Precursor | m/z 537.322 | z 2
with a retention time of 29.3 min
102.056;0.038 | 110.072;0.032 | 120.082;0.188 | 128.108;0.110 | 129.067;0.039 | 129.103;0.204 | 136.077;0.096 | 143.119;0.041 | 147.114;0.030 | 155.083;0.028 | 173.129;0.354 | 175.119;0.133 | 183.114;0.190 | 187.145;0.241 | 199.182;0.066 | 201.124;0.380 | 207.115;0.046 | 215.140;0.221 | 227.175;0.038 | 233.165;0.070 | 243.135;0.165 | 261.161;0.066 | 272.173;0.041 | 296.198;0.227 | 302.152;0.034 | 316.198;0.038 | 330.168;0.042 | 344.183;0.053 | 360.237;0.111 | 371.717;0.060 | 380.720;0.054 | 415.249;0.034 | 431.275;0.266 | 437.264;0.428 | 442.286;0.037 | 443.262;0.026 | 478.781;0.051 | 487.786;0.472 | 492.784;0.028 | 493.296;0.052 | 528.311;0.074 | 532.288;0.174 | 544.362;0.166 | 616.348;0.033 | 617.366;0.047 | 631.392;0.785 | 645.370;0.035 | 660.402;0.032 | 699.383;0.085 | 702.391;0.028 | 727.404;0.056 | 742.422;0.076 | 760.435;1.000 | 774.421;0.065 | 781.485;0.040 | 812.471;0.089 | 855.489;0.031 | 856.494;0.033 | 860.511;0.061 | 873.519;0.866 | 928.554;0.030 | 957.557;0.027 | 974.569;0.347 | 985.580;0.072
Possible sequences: {"VTLESLAGKR": 0.99}
Modifications: none | Chemical formula: C46H84N14O15 | Calculated monoisotopic mass: 1072.6241 Da | Cleavages seen: 8 of 9 | Measured neutral mass: 1072.629 Da
Fragment matches: {"y1": 175.119, "y3": 360.237, "y4": 431.275, "y5": 544.362, "y6": 631.392, "y6^2+": 316.198, "y7": 760.435, "y7^2+": 380.720, "y8": 873.519, "y8^2+": 437.264, "y9": 974.569, "y9^2+": 487.786, "b2": 201.124, "y7-18": 742.422, "y7-18^2+": 371.717, "y8-17": 856.494, "y9-18^2+": 478.781, "b2-18": 183.114, "b3-18": 296.198, "a2": 173.129, "precursor-18^2+": 528.311, "int AG": 129.067, "int TL-28": 187.145, "int TL": 215.140, "int LE": 243.135, "int LES": 330.168, "int TLE": 344.183, "immonium E": 102.056}

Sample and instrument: The sample derives from Desulfofundulus sp. TPOSR. Conditions of this sample: strain: TPOSR (DSM 110707); genome: GCF_011393055.1; material: cells; treatment: lactate (20 mM) as electron donor; time: mid-exponential phase. Digestion: trypsin. Run on Orbitrap Exploris 480, fragmented with HCD.